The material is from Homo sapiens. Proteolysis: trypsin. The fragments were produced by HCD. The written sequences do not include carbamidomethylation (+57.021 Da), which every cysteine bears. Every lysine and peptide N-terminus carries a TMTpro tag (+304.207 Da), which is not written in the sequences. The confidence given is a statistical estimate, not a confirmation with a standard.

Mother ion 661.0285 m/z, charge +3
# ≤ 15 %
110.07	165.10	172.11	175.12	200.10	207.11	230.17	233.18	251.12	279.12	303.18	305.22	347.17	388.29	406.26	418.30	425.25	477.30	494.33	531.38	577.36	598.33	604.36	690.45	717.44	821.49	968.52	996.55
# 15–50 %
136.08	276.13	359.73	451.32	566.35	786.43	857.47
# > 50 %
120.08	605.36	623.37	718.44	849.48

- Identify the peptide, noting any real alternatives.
  TAQIMFQAYGDK
Estimated confidence: firm, 99%

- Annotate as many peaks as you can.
  y1: 451.32
y2: 566.35
y3: 623.37
y4: 786.43
y5: 857.47
b1: 406.26
b2: 477.30
b3: 605.36
b4: 718.44
b5: 849.48
b6: 996.55
y3-H2O++: 303.18
a3: 577.36
a4: 690.45
a5: 821.49
int. AQ-CO: 172.11
int. AQ: 200.10
int. MF-CO: 251.12
int. FQ: 276.13
int. MF: 279.12
int. FQA: 347.17
imm. F: 120.08
imm. Y: 136.08
cleaved tag: 305.22